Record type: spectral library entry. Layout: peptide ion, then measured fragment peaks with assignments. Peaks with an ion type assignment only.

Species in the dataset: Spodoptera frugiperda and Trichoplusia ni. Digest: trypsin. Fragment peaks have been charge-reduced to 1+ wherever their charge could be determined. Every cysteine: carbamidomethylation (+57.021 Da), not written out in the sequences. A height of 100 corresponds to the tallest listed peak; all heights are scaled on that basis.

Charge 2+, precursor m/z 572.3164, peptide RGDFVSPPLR
112.0873 (7%) (imm. R-NH3),
120.0810 (29%) (imm. F),
157.1087 (5%) (y1-H2O+),
158.0919 (13%) (y1-NH3+),
175.1190 (100%) (y1+),
271.1735 (31%) (y2-NH3+),
288.2025 (6%) (y2+),
320.1245 (5%) (internal-GDF),
329.1566 (13%) (b3+),
465.2846 (7%) (y4-NH3+),
482.3067 (4%) (y4+),
569.3439 (4%) (y5+),
644.3126 (8%) (b6-H2O+),
662.3275 (11%) (b6+),
815.4766 (13%) (y7+),
987.5272 (6%) (y9+)
ID confidence: very strong, 99%

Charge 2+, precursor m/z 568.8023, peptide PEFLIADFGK
120.0809 (69%) (imm. F),
129.1023 (42%) (y1-H2O+),
130.0863 (27%) (y1-NH3+),
147.1128 (37%) (y1+),
157.1335 (5%) (internal-IA-CO),
159.0764 (2%) (internal-AD-CO),
185.1282 (4%) (internal-IA),
186.1236 (11%) (y2-H2O+),
187.0714 (6%) (internal-AD),
187.1080 (4%) (y2-NH3+),
199.1076 (100%) (a2+),
199.1802 (9%) (internal-LI-CO),
204.1342 (37%) (y2+),
205.0971 (2%) (internal-FG),
227.1023 (94%) (b2+),
227.1753 (8%) (internal-LI),
233.1648 (16%) (internal-FL-CO),
249.1221 (5%) (internal-EF-CO),
261.1594 (22%) (internal-FL),
277.1179 (11%) (internal-EF),
300.1553 (15%) (internal-IAD),
334.1401 (5%) (internal-ADF),
351.2021 (64%) (y3+),
372.1912 (4%) (internal-EFL-H2O),
374.1713 (44%) (b3+),
374.2437 (5%) (internal-FLI),
390.2024 (9%) (internal-EFL),
391.1604 (2%) (internal-ADFG),
413.2396 (5%) (internal-LIAD),
447.2213 (6%) (internal-IADF),
459.2617 (7%) (a4+),
466.2288 (27%) (y4+),
487.2550 (9%) (b4+),
519.2584 (2%) (y5-H2O+),
537.2659 (35%) (y5+),
650.3515 (27%) (y6+),
763.4367 (16%) (y7+),
910.5005 (21%) (y8+),
1039.5450 (8%) (y9+)
ID confidence: very strong, 99%

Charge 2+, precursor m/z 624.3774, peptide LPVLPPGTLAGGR
158.0924 (4%) (y1-NH3+),
175.1191 (20%) (y1+),
183.1492 (14%) (a2+),
211.1442 (26%) (b2+),
310.2124 (34%) (b3+),
364.7065 (4%) (y8++),
395.3026 (7%) (a4+),
423.2965 (6%) (b4+),
631.3549 (5%) (y7+),
728.4075 (16%) (y8+),
807.4503 (5%) (y9-H2O+),
808.4356 (6%) (y9-NH3+),
825.4579 (100%) (y9+),
938.5397 (12%) (y10+),
1037.6018 (8%) (y11+)
ID confidence: very strong, 99%

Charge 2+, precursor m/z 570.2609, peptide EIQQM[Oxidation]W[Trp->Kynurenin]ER
112.0873 (5%) (imm. R-NH3),
157.1086 (4%) (y1-H2O+),
158.0924 (10%) (y1-NH3+),
175.1191 (92%) (y1+),
215.1391 (100%) (a2+),
225.1233 (22%) (b2-H2O+),
243.1343 (5%) (b2+),
286.1518 (7%) (y2-H2O+),
304.1617 (29%) (y2+),
353.1820 (20%) (b3-H2O+),
376.1624 (5%) (y5-H2O++),
477.2096 (25%) (y3-NH3+),
481.2408 (6%) (b4-H2O+),
494.2364 (28%) (y3+),
577.2740 (30%) (y4-CH4SO+),
641.2717 (23%) (y4+),
705.3326 (52%) (y5-CH4SO+),
769.3264 (21%) (y5+),
833.3894 (54%) (y6-CH4SO+),
879.3771 (24%) (y6-H2O+),
880.3583 (7%) (y6-NH3+),
897.3848 (15%) (y6+)
ID confidence: strong, 90%

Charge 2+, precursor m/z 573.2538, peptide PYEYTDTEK
129.1025 (36%) (y1-H2O+),
130.0865 (21%) (y1-NH3+),
136.0758 (78%) (imm. Y),
147.1128 (38%) (y1+),
199.0716 (5%) (internal-TD-H2O),
217.0817 (9%) (internal-TD),
231.0962 (4%) (internal-TE),
233.1285 (100%) (a2+),
247.1077 (3%) (internal-YT-H2O),
258.1447 (14%) (y2-H2O+),
261.1234 (33%) (b2+),
265.1184 (16%) (internal-YT),
293.1128 (20%) (internal-YE),
318.1294 (5%) (internal-TDT),
377.2031 (27%) (y3+),
380.1452 (4%) (internal-YTD),
390.1654 (16%) (b3+),
492.2310 (15%) (y4+),
575.2728 (3%) (y5-H2O+),
593.2816 (19%) (y5+),
738.3328 (4%) (y6-H2O+),
756.3408 (24%) (y6+),
867.3713 (12%) (y7-H2O+),
885.3830 (27%) (y7+),
1030.4351 (5%) (y8-H2O+),
1048.4470 (31%) (y8+)
ID confidence: very strong, 99%